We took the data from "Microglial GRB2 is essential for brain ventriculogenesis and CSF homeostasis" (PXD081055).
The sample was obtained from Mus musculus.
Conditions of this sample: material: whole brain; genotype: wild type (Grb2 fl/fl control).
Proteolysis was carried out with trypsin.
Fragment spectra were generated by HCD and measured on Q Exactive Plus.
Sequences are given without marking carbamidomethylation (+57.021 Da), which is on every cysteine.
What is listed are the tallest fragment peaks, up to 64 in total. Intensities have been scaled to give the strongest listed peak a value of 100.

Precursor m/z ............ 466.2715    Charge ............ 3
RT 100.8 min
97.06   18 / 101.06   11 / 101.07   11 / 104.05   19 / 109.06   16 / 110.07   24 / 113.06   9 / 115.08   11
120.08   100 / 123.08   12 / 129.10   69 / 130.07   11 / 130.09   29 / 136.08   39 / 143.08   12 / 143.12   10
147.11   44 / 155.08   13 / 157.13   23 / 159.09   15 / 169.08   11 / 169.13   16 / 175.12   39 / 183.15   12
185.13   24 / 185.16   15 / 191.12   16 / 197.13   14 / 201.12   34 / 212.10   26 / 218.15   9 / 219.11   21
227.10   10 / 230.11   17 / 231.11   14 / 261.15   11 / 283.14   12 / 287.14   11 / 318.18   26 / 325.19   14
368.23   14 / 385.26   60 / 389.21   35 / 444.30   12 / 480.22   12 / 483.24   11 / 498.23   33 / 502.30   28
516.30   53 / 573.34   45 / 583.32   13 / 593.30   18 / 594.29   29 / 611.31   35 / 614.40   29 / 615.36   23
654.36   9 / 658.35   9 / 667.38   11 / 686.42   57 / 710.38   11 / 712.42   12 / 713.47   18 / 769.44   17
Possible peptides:
#1 LATQLTGPVMPIR: very strong, 99%
PTMs: none | Formula: C62H109N17O17S | Monoisotopic mass: 1395.7908 Da | Precursor mass error: +1.3 ppm | Bonds covered: 7 of 12 | From protein: Large ribosomal subunit protein eL13 (Rpl13, P47963) | Protein positions: 146-158 | Neutral mass: 1395.793 Da
Peak identities:
175.12 y1
385.26 y3
516.30 y4
615.36 y5
712.42 y6
769.44 y7
185.13 b2
368.23 y3-NH3
667.38 b7-H2O
157.13 a2
101.07 immonium Q
104.05 immonium M
Looks chimeric with: QASPNIVIALAGNK (3+), giving y1 147.11, y2 261.15, b3 287.14, y3 318.18, y4 389.21, b5 498.23, y5 502.30, y6 573.34, b6 611.31, y7 686.42, b7 710.38